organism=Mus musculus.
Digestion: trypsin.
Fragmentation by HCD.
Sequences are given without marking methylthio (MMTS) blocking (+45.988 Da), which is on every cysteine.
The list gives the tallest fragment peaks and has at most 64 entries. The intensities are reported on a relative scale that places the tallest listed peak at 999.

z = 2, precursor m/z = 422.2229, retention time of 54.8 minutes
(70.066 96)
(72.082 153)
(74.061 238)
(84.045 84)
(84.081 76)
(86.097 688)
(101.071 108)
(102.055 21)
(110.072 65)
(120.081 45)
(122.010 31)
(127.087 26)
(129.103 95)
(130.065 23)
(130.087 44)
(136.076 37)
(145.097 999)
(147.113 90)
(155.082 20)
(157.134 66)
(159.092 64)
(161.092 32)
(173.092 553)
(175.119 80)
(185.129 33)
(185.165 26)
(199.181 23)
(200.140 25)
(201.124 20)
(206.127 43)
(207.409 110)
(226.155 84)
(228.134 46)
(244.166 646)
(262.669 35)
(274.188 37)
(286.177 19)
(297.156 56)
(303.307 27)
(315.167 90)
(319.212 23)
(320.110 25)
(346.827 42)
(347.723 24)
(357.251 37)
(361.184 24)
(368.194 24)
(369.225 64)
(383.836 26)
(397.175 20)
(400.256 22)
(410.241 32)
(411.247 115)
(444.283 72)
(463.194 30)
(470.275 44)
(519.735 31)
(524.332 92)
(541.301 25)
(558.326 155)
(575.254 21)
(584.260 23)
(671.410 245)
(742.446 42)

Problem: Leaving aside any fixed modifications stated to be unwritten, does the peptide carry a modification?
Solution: Nope.

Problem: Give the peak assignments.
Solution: {"y1": 175.119, "y2": 274.188, "y3": 411.247, "y4": 524.332, "y4 2+": 262.669, "y5 2+": 319.212, "y6 2+": 347.723, "b3": 320.110, "a1": 122.010, "imm V": 72.082, "imm L/I": 86.097, "imm H": 110.072}

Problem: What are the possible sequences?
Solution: CGIIHVR
Match confidence: 90%
Looks chimeric with: TALNSLPK, charge 2, m/z 422.25; its peaks: y1 147.113, b2 173.092, y2 244.166, b3 286.177, y3 357.251, y4 444.283, y5 558.326, y6 671.410, y7 742.446